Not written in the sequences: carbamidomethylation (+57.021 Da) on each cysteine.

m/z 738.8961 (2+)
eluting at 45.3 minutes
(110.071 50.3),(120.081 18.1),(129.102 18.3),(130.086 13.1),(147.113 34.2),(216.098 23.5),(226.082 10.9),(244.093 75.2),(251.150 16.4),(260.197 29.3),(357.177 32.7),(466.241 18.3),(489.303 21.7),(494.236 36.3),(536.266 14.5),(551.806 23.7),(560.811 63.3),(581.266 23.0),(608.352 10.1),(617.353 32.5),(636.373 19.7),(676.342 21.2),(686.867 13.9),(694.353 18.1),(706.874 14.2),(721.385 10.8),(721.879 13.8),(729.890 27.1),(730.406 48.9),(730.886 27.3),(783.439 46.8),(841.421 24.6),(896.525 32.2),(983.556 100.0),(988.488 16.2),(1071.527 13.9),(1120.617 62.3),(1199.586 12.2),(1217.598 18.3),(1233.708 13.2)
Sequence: NELHSIFFTQIK [0.99]
Mods: none; Share of listed intensity explained: 88%; Cleavages seen: 9 of 11
Marked peaks:
- immonium H, 110.071
- immonium F, 120.081
- y1-H2O, 129.102
- y1-NH3, 130.086
- y1, 147.113
- a2, 216.098
- b2-H2O, 226.082
- b2, 244.093
- internal LH, 251.150
- y2, 260.197
- b3, 357.177
- a4, 466.241
- y4, 489.303
- b4, 494.236
- b9-H2O++, 536.266
- y9-H2O++, 551.806
- y9++, 560.811
- b5, 581.266
- y10-H2O++, 608.352
- y10++, 617.353
- y5, 636.373
- b6-H2O, 676.342
- b6, 694.353
- precursor-H2O++, 729.890
- y6, 783.439
- b7, 841.421
- y7, 896.525
- y8, 983.556
- b8, 988.488
- b9-H2O, 1071.527
- y9, 1120.617
- b10-H2O, 1199.586
- b10, 1217.598
- y10, 1233.708

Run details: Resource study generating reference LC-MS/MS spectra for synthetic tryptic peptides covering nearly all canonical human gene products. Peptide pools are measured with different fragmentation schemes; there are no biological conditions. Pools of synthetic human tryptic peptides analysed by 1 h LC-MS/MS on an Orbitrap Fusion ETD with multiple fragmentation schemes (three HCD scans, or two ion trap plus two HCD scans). Experimental condition: run type: standard. Spectra were acquired by HCD fragmentation. Sample: chemically synthesised peptides.